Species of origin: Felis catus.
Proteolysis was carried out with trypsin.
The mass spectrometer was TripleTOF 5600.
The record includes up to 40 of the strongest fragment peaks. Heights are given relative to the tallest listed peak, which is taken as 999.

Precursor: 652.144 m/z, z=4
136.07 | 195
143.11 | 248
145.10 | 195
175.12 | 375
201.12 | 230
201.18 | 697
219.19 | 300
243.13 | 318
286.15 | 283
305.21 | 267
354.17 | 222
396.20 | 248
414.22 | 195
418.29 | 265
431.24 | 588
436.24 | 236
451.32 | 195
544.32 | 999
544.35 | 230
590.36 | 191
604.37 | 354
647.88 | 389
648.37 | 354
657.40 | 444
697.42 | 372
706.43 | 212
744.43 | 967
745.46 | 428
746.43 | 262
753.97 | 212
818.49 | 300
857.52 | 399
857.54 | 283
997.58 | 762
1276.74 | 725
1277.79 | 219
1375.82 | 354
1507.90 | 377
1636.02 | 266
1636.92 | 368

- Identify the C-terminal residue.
  It is arginine (R).

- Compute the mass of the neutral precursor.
  Using (m/z − 1.00728) × 4, the mass is 2604.547 Da.

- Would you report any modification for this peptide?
  Yes. The peptide carries the following: an iTRAQ 8-plex tag on the N-terminus and an iTRAQ 8-plex tag on K2.

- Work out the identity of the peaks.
  175.12 y1, 431.24 y3, 544.32 y4, 657.40 y5, 744.43 y6, 857.52 y7, 604.37 b5^2+, 647.88 b6^2+, 697.42 b7^2+, 753.97 b8^2+, 818.49 b9^2+, 286.15 y2-NH3, 414.22 y3-NH3, 1276.74 b6-H2O, 1375.82 b7-H2O, 745.46 b8-NH3^2+, 201.12 internal LS, 243.13 internal LE, 305.21 tag ion

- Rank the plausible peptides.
  #1 [iTRAQ8plex]-MK[iTRAQ8plex]EPLSVLEILSLIQQR (almost certain)